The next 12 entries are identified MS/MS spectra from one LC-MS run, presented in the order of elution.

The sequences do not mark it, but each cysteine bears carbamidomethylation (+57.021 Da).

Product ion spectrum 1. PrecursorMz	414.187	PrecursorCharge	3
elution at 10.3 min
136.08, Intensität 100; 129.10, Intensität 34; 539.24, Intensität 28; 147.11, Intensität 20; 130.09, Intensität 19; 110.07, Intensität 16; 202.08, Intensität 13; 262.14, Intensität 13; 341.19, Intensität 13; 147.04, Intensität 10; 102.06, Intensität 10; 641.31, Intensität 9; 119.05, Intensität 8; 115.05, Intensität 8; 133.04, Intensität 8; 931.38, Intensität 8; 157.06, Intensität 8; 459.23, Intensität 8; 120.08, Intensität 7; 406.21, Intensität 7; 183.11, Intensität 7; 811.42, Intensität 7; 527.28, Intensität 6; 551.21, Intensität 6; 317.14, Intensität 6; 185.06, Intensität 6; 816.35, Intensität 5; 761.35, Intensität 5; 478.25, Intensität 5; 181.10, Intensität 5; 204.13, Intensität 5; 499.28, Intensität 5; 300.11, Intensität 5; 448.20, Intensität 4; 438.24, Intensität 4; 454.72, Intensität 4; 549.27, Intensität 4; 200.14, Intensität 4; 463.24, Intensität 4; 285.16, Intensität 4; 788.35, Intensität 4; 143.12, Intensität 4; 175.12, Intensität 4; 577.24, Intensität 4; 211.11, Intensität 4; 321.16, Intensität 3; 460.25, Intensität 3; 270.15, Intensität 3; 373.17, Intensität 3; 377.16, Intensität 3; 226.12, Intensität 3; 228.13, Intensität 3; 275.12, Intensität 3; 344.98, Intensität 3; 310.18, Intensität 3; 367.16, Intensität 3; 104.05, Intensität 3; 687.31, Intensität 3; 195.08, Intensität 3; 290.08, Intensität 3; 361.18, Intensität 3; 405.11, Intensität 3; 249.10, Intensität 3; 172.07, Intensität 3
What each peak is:
147.11 → y1
262.14 → y2
551.21 → y4
761.35 → y6
459.23 → y7^2
539.24 → y8^2
129.10 → y1-H2O
130.09 → y1-NH3
373.17 → y3-H2O
405.11 → CED internal
527.28 → CRPI internal
102.06 → immonium E
133.04 → immonium C(cam)
136.08 → immonium Y
Rank 1: YCRPICEDK (0.99)
Theoretical neutral mass: 1239.5376 Da; Bonds covered: 6 of 8; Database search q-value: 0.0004; Order taken from the database: P4-I5, C6-E7

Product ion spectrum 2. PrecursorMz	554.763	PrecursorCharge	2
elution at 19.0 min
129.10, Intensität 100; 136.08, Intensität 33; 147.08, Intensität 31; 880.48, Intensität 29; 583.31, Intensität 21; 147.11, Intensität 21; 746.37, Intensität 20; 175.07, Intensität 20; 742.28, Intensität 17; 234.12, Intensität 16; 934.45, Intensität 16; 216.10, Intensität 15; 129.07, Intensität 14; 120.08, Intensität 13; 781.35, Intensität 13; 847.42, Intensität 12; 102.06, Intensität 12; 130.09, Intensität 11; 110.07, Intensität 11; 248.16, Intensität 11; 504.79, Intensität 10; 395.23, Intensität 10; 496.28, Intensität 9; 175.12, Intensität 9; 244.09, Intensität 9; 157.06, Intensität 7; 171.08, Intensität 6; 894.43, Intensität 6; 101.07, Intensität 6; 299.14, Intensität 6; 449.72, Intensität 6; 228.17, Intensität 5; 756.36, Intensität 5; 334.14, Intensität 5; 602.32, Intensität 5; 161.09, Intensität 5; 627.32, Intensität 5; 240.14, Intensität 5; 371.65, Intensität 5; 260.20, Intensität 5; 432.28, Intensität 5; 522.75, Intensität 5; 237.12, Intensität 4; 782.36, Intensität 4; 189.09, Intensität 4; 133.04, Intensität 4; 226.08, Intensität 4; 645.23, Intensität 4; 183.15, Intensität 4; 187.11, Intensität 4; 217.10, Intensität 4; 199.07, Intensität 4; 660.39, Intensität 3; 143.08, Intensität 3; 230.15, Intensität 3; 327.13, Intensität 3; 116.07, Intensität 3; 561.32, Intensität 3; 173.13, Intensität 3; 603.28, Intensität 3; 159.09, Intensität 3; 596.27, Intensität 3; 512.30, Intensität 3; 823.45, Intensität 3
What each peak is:
147.11 → y1
248.16 → y2
395.23 → y3
496.28 → y4
583.31 → y5
746.37 → y6
847.42 → y7
934.45 → y8
175.07 → b2
129.10 → y1-H2O
130.09 → y1-NH3
230.15 → y2-H2O
157.06 → b2-H2O
244.09 → b3-H2O
147.08 → a2
120.08 → immonium F
136.08 → immonium Y
Rank 1: SSSTYSTFTK (0.99)
Theoretical neutral mass: 1107.5084 Da; Bonds covered: 8 of 9; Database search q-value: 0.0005; Order taken from the database: none
Probably co-isolated: VKGYVETALK/2 at m/z 554.33, with b2 228.17, y2 260.20, y4 432.28, y5 561.32, y6 660.39, y7 823.45, y8 880.48

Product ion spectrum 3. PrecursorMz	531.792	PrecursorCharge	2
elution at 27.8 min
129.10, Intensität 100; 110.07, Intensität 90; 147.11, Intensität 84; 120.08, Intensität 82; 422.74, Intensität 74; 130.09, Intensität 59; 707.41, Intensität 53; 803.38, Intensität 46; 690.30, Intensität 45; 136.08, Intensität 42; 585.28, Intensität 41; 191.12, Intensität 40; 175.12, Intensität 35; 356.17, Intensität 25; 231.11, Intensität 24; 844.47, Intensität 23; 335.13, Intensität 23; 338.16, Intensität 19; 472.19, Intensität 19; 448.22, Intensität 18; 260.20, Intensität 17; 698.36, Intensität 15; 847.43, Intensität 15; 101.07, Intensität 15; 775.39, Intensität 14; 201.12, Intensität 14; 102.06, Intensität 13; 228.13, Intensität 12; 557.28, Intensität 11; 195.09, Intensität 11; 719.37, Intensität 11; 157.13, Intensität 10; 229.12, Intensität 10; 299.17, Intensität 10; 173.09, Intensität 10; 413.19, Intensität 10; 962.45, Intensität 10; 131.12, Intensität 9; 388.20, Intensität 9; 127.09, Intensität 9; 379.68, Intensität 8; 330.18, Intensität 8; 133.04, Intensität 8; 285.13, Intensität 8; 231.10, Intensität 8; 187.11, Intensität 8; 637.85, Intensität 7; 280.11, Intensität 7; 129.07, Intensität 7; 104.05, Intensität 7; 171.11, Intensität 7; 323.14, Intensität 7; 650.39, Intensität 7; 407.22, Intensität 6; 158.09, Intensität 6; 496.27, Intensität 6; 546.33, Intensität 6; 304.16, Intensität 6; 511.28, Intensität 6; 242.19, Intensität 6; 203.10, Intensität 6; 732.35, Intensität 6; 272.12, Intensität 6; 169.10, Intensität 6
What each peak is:
147.11 → y1
260.20 → y2
650.39 → y5
707.41 → y6
844.47 → y7
422.74 → y7^2
496.27 → y8^2
356.17 → b3
413.19 → b4
690.30 → b6
803.38 → b7
129.10 → y1-H2O
130.09 → y1-NH3
242.19 → y2-H2O
338.16 → b3-H2O
191.12 → a2
775.39 → a7
195.09 → HG internal
228.13 → NL internal
285.13 → FH internal
335.13 → GYN internal
448.22 → GYNL internal
472.19 → HGYN internal
110.07 → immonium H
120.08 → immonium F
136.08 → immonium Y
Rank 1: AFHGYNLIK (0.99)
Theoretical neutral mass: 1061.5658 Da; Bonds covered: 7 of 8; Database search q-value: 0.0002; Order taken from the database: Y5-N6

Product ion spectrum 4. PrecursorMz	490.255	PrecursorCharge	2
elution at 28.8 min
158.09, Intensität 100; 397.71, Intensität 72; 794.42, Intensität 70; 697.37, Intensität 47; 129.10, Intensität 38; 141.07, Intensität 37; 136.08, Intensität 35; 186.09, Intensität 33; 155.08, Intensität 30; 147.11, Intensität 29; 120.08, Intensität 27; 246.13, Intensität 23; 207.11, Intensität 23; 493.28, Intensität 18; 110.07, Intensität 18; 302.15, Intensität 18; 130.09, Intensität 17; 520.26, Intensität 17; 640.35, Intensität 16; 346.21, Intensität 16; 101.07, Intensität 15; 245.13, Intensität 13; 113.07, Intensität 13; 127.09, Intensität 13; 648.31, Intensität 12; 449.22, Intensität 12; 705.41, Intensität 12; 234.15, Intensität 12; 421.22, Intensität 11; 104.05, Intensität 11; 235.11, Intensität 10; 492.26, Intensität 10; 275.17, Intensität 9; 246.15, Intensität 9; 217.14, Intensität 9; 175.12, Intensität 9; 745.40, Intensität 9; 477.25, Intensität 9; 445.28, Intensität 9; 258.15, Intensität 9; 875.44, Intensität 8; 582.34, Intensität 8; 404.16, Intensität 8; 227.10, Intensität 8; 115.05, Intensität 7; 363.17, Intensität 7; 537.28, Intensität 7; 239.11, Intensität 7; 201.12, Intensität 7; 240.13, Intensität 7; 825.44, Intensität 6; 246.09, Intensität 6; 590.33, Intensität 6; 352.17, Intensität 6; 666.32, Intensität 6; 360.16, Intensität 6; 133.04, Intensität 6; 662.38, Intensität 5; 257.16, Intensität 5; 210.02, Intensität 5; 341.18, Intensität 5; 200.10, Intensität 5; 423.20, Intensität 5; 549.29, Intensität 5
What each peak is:
147.11 → y1
275.17 → y2
346.21 → y3
493.28 → y4
640.35 → y5
697.37 → y6
794.42 → y7
397.71 → y7^2
186.09 → b2
129.10 → y1-H2O
130.09 → y1-NH3
257.16 → y2-H2O
258.15 → y2-NH3
158.09 → a2
127.09 → PG-CO internal
155.08 → PG internal
200.10 → AQ internal
302.15 → PGF internal
352.17 → GFF internal
423.20 → GFFA internal
449.22 → PGFF internal
520.26 → PGFFA internal
648.31 → PGFFAQ internal
101.07 → immonium Q
120.08 → immonium F
Rank 1: NAPGFFAQK (0.99)
Theoretical neutral mass: 978.4923 Da; Bonds covered: 7 of 8; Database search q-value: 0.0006; Order taken from the database: N1-A2

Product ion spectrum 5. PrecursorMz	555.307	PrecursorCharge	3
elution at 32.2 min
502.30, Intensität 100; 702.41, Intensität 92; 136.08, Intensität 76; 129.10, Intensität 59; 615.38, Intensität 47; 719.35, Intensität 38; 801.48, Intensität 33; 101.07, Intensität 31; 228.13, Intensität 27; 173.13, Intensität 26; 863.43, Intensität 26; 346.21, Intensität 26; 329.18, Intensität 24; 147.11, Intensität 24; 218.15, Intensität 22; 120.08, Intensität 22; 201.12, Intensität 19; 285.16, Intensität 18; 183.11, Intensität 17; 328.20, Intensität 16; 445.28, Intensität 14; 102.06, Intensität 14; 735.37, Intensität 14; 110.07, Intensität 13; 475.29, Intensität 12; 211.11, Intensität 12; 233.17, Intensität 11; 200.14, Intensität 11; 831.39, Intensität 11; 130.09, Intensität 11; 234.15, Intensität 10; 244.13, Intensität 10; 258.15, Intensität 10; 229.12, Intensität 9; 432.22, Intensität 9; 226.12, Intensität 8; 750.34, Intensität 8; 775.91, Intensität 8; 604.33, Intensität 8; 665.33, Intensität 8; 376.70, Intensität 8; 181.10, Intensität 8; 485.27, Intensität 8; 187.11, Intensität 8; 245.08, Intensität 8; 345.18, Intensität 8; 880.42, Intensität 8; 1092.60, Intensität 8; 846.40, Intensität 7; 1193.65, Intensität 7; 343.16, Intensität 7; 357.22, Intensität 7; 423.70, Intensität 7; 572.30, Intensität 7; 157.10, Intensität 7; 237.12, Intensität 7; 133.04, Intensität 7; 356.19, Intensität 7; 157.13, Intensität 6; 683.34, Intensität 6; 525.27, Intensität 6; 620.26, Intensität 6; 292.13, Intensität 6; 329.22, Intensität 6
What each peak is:
147.11 → y1
218.15 → y2
346.21 → y3
445.28 → y4
502.30 → y5
615.38 → y6
702.41 → y7
801.48 → y8
1092.60 → y10
1193.65 → y11
775.91 → y14^2
228.13 → b2
343.16 → b3
572.30 → b5
735.37 → b6
863.43 → b7
432.22 → b7^2
525.27 → b9^2
129.10 → y1-H2O
130.09 → y1-NH3
201.12 → y2-NH3
328.20 → y3-H2O
329.18 → y3-NH3
485.27 → y5-NH3
211.11 → b2-NH3
846.40 → b7-NH3
423.70 → b7-NH3^2
200.14 → a2
157.10 → GV internal
187.11 → VS internal
244.13 → DK internal
258.15 → SLG internal
285.16 → GVQ internal
292.13 → YQ internal
345.18 → DKT internal
356.19 → GVQA internal
357.22 → VSLG internal
101.07 → immonium Q
136.08 → immonium Y
Rank 1: LNDKTYQVSLGVQAK (0.99)
Theoretical neutral mass: 1662.8941 Da; Bonds covered: 14 of 14; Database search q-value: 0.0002; Order taken from the database: none

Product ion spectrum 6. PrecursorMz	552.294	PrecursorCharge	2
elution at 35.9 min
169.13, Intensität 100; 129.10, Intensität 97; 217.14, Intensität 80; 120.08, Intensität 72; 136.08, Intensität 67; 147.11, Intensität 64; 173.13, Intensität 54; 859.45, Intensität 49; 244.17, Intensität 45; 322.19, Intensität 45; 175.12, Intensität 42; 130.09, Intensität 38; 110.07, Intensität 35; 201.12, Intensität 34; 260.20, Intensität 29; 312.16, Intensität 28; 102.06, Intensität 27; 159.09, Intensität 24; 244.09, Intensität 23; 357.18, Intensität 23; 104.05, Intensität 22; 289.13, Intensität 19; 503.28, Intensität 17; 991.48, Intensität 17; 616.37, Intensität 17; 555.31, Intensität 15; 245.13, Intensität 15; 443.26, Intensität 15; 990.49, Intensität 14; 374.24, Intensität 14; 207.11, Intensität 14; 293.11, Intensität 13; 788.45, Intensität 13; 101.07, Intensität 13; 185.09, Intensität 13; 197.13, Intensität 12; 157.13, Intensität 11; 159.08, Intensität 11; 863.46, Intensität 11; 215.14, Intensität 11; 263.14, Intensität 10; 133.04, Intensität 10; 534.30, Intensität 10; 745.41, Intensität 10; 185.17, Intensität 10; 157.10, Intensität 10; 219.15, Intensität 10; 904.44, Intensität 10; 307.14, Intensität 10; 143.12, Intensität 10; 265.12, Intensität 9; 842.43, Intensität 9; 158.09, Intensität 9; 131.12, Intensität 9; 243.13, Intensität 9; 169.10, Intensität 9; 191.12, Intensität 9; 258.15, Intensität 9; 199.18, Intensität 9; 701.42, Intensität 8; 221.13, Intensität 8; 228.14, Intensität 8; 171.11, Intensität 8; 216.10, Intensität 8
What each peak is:
147.11 → y1
260.20 → y2
374.24 → y3
503.28 → y4
616.37 → y5
745.41 → y6
859.45 → y7
990.49 → y8
245.13 → b2
129.10 → y1-H2O
130.09 → y1-NH3
842.43 → y7-NH3
217.14 → a2
357.18 → NEI internal
102.06 → immonium E
104.05 → immonium M
Rank 1: LMNEIENIK (0.99)
Theoretical neutral mass: 1102.5692 Da; Bonds covered: 8 of 8; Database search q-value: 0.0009; Order taken from the database: none

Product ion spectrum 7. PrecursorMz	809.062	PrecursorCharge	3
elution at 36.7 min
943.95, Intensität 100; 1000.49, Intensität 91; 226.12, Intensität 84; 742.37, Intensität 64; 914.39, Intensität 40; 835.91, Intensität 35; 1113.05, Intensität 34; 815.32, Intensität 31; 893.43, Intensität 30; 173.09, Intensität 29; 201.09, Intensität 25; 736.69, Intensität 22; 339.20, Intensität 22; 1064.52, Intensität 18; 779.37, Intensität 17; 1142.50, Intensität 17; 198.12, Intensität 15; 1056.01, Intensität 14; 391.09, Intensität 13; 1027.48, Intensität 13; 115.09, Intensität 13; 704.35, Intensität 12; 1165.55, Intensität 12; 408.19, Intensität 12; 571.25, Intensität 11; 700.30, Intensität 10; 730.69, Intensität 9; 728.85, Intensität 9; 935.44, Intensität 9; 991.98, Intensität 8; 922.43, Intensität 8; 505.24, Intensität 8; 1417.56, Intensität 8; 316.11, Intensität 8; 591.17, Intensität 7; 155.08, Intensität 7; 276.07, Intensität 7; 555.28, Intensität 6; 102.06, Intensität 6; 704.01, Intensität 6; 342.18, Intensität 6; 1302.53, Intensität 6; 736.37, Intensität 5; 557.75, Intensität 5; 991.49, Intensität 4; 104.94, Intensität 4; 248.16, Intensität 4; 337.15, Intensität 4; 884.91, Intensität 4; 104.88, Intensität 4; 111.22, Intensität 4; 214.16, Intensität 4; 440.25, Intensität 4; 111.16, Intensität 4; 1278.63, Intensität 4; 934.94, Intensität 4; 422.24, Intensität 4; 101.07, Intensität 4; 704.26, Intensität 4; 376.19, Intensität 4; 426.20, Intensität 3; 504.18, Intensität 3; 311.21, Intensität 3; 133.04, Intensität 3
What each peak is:
376.19 → y3
505.24 → y4
557.75 → y9^2
728.85 → y12^2
779.37 → y13^2
835.91 → y14^2
893.43 → y15^2
943.95 → y16^2
1000.49 → y17^2
1064.52 → y18^2
1113.05 → y19^2
742.37 → y19^3
201.09 → b2
426.20 → b4
884.91 → y15-NH3^2
934.94 → y16-H2O^2
935.44 → y16-NH3^2
991.49 → y17-H2O^2
991.98 → y17-NH3^2
1056.01 → y18-NH3^2
408.19 → b4-H2O
173.09 → a2
198.12 → PQ-CO internal
226.12 → PQ internal
339.20 → PQI internal
440.25 → PQIT internal
555.28 → PQITD internal
101.07 → immonium Q
102.06 → immonium E
Rank 1: AEPQITDLTTQLHNSRDENSR (0.99)
Theoretical neutral mass: 2424.1629 Da; Bonds covered: 11 of 20; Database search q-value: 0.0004; Order taken from the database: A1-E2, T10-L12, H13-D17, N19-R21

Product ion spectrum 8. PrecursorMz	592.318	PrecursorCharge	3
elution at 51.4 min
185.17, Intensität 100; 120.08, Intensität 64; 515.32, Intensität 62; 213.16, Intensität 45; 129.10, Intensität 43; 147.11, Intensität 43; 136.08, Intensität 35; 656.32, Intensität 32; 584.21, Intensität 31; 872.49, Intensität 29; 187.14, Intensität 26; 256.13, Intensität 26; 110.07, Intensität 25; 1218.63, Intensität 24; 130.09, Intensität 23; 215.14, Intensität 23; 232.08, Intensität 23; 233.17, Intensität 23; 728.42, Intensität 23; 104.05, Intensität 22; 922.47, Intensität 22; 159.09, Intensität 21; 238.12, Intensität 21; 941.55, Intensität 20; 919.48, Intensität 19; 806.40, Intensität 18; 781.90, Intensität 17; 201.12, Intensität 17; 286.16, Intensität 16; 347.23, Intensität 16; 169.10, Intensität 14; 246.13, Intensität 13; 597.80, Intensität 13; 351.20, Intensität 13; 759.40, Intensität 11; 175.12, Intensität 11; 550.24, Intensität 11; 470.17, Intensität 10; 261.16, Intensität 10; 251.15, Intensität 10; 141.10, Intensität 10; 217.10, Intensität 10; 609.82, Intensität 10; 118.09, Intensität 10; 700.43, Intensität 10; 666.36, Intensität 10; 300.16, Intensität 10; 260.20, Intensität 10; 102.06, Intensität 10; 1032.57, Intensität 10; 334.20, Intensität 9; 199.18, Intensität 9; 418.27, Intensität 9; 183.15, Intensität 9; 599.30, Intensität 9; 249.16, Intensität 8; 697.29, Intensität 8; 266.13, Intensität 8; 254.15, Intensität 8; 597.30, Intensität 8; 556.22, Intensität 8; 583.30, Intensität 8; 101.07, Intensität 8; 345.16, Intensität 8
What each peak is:
147.11 → y1
806.40 → y7
919.48 → y8
1032.57 → y9
1218.63 → y11
609.82 → y11^2
666.36 → y12^2
781.90 → y14^2
213.16 → b2
129.10 → y1-H2O
130.09 → y1-NH3
185.17 → a2
300.16 → IGE internal
345.16 → IAC internal
102.06 → immonium E
Rank 1: VIACIGELLSERETGK (0.90)
Theoretical neutral mass: 1773.9295 Da; Bonds covered: 7 of 15; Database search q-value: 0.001; Order taken from the database: V1-I2, A3-C4, G6-E7, S10-G15

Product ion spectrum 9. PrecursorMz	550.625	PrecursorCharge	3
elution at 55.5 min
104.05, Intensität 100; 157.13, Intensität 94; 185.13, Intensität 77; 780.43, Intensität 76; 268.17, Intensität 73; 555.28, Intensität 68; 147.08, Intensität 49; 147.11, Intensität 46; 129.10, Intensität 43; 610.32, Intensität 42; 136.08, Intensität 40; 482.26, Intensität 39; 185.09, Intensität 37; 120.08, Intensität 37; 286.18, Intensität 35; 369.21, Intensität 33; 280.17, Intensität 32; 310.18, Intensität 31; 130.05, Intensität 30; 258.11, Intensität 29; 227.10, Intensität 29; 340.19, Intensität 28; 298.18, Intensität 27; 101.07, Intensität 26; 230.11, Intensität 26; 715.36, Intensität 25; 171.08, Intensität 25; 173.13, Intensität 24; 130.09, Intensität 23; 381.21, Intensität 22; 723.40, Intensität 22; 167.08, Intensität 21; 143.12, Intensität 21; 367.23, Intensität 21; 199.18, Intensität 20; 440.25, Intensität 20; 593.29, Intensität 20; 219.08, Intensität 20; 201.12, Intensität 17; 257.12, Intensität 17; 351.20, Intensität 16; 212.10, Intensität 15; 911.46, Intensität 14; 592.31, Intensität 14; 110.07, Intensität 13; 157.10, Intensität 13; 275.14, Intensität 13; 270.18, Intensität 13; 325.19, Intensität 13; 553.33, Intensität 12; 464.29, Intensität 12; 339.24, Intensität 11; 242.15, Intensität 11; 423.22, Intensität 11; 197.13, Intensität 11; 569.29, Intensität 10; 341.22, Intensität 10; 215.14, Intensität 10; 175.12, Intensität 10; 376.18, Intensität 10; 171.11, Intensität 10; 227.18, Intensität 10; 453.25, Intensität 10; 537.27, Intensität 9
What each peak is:
147.11 → y1
310.18 → y2
381.21 → y3
482.26 → y4
610.32 → y5
723.40 → y6
780.43 → y7
911.46 → y8
185.13 → b2
369.21 → b4
553.33 → b6
129.10 → y1-H2O
130.09 → y1-NH3
147.08 → y2-NH3^2
592.31 → y5-H2O
593.29 → y5-NH3
351.20 → b4-H2O
464.29 → b5-H2O
157.13 → a2
341.22 → a4
143.12 → GL-CO internal
157.10 → PS-CO internal
167.08 → PS-H2O internal
171.11 → GL internal
173.13 → SI-CO internal
185.09 → PS internal
201.12 → SI internal
212.10 → QT-H2O internal
230.11 → QT internal
242.15 → LQ internal
258.11 → AAD internal
280.17 → PSI-H2O internal
298.18 → PSI internal
440.25 → PSIAA internal
555.28 → PSIAAD internal
101.07 → immonium Q
104.05 → immonium M
136.08 → immonium Y
Rank 1: IAPSIAADMGLQTAYK (0.99)
Theoretical neutral mass: 1648.8494 Da; Bonds covered: 11 of 15; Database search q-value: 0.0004; Order taken from the database: I1-A2, P3-S4, I5-A6, A7-D8

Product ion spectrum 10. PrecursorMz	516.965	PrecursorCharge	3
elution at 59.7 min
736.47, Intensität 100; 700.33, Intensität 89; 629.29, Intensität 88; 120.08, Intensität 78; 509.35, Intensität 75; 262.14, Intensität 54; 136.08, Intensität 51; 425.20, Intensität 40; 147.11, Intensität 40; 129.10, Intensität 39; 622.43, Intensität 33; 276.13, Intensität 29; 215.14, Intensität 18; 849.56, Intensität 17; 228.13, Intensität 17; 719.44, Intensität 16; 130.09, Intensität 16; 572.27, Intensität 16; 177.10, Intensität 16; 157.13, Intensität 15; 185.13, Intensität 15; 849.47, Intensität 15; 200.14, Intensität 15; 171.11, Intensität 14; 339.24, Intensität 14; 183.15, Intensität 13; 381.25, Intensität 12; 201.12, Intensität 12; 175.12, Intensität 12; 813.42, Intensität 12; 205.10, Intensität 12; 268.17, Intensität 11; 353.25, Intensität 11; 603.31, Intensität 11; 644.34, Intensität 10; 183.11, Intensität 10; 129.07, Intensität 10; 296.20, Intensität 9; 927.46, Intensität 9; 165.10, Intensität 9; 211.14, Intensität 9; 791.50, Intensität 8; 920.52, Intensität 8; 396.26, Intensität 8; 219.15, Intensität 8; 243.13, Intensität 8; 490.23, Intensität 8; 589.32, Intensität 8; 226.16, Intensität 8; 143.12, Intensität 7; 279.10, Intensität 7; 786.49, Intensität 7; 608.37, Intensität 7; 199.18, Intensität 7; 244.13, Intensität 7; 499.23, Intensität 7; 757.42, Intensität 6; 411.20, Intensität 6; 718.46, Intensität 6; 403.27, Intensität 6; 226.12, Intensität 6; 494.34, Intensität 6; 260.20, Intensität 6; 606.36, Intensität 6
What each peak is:
147.11 → y1
262.14 → y2
425.20 → y3
572.27 → y4
629.29 → y5
700.33 → y6
813.42 → y7
927.46 → y8
226.16 → b2
339.24 → b3
396.26 → b4
509.35 → b5
622.43 → b6
736.47 → b7
849.56 → b8
129.10 → y1-H2O
130.09 → y1-NH3
244.13 → y2-H2O
718.46 → b7-H2O
719.44 → b7-NH3
129.07 → AG internal
143.12 → IG-CO internal
157.13 → IA-CO internal
171.11 → IG internal
177.10 → GF-CO internal
183.15 → PI-CO internal
185.13 → IA internal
200.14 → LN-CO internal
205.10 → GF internal
211.14 → PI internal
228.13 → LN internal
268.17 → PIG internal
276.13 → AGF internal
279.10 → YD internal
381.25 → PIGI internal
494.34 → PIGIL internal
608.37 → PIGILN internal
120.08 → immonium F
136.08 → immonium Y
Rank 1: KPIGILNIAGFYDK (0.99)
Theoretical neutral mass: 1547.8712 Da; Bonds covered: 12 of 13; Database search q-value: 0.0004; Order taken from the database: K1-P2

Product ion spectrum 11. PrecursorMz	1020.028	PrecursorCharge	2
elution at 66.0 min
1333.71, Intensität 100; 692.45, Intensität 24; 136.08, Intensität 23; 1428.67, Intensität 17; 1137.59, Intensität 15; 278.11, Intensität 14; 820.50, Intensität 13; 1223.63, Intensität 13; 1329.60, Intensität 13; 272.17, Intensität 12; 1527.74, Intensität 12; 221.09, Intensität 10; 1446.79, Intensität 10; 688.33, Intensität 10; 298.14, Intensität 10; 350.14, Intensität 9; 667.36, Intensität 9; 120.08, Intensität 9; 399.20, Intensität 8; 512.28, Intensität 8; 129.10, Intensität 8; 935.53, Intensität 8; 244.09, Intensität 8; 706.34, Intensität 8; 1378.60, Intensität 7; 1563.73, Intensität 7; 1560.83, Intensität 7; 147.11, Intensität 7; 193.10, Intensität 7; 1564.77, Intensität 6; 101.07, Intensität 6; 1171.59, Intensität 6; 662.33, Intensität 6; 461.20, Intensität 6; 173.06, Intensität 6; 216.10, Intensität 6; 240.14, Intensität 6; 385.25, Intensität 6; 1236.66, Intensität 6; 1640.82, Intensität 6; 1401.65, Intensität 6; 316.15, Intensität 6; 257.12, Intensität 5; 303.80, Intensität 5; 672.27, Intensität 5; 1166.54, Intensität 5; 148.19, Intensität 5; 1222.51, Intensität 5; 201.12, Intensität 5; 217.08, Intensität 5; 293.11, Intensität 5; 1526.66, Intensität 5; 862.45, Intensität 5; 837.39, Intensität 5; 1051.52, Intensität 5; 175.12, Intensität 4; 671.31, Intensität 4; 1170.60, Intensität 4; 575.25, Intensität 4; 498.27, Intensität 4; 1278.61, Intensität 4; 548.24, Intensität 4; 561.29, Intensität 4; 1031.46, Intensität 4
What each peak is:
175.12 → y1
272.17 → y2
385.25 → y3
692.45 → y6
820.50 → y7
935.53 → y8
1137.59 → y10
1236.66 → y11
1333.71 → y12
667.36 → y12^2
1446.79 → y13
1560.83 → y14
862.45 → y15^2
217.08 → b2
316.15 → b3
706.34 → b6
298.14 → b3-H2O
461.20 → b4-H2O
575.25 → b5-H2O
688.33 → b6-H2O
1329.60 → b12-H2O
216.10 → DQ-CO internal
244.09 → DQ internal
278.11 → YN internal
101.07 → immonium Q
136.08 → immonium Y
Rank 1: ESVYNLPVSDDQPPLLPR (0.99)
Theoretical neutral mass: 2038.0371 Da; Bonds covered: 13 of 17; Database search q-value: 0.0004; Order taken from the database: E1-S2, S9-D10, P13-L15

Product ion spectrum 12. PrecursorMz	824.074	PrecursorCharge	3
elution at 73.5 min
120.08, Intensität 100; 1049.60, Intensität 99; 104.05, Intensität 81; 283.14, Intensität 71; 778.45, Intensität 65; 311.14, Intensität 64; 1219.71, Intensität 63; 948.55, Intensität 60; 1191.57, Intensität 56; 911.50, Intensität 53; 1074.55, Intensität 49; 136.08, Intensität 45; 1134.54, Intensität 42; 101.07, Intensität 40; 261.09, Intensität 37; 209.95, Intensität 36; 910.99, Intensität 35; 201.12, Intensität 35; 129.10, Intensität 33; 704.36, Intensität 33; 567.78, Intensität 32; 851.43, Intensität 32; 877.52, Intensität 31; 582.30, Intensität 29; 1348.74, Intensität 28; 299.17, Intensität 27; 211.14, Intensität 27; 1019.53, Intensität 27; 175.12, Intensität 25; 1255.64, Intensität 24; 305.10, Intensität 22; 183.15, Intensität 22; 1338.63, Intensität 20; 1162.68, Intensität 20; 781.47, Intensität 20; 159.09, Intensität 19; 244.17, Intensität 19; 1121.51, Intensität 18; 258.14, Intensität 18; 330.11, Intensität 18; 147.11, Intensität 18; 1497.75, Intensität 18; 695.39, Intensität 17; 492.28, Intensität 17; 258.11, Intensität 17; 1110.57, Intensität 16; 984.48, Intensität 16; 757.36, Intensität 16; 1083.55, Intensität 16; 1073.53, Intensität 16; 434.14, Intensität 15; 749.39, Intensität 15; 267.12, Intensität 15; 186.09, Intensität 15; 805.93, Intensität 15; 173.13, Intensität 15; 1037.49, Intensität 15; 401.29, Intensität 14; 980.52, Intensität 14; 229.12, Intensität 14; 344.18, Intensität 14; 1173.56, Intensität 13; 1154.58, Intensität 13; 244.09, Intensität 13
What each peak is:
147.11 → y1
757.36 → y6
984.48 → y8
1154.58 → y10
1255.64 → y11
1497.75 → y13
749.39 → y13^2
805.93 → y14^2
910.99 → y16^2
1083.55 → y19^2
305.10 → b2
434.14 → b3
129.10 → y1-H2O
1074.55 → y19-H2O^2
101.07 → immonium Q
104.05 → immonium M
911.50 → y16^2+i
Rank 1: (+42.01)-MMESEPLIELTGIQVHDSDRK (0.99)
Theoretical neutral mass: 2469.1880 Da; Bonds covered: 10 of 20; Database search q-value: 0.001; Order taken from the database: M1-M2, S4-E5, P6-L7, E9-L10, G12-I13, Q14-V15, H16-R20

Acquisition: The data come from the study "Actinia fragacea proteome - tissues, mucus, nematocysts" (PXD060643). Organism: Actinia fragacea. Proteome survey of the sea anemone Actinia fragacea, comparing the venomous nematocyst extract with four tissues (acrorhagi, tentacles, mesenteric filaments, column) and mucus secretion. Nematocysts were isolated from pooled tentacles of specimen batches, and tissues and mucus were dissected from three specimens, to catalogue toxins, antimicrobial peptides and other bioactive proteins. The proteins had been digested by trypsin. The mass spectrometer used was Q Exactive HF, with HCD as the fragmentation method.